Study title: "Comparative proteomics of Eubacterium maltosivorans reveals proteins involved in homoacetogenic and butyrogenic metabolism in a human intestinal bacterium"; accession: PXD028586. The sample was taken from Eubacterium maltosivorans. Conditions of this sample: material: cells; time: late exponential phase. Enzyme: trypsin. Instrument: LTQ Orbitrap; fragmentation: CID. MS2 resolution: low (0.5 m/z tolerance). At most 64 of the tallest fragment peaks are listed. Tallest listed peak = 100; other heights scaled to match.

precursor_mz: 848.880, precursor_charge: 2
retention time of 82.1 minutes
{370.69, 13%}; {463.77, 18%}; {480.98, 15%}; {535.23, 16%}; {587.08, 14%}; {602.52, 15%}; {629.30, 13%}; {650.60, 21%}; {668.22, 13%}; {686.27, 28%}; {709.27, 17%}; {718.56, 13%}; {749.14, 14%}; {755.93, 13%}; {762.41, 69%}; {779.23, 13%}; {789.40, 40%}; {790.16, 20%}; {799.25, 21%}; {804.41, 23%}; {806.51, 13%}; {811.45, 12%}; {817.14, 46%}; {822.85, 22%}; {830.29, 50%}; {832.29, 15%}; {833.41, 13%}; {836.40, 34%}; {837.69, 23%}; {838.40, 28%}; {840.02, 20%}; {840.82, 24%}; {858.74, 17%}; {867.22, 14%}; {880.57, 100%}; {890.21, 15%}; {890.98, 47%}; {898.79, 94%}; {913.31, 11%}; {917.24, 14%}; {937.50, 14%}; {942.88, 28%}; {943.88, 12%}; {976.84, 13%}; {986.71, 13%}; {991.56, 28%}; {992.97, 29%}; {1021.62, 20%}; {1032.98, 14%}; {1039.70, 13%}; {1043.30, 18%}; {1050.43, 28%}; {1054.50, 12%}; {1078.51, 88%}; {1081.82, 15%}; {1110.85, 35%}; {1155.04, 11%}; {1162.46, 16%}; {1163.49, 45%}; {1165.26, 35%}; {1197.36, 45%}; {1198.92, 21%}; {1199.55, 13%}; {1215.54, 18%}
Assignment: EAGELFGLGNC(+71.04)C(+71.04)EGR (prob. 99%)
Calculated monoisotopic mass: 1695.7345 Da
Intensity explained: 13%
Bond coverage: 5 of 14
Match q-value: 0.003
Protein: Heme-binding protein (CPZ25_001905, A0A4P9C4F3)
Location: 80-94
Order not shown by the fragments: E1-L5, G7-L8, G9-N10, C12-R15
Peak annotations: y4 535.23; y5 709.27; b8-H2O 799.25; b8 817.14; p-H2O++ 840.02; y9 1050.43; b11 1162.46; y10 1197.36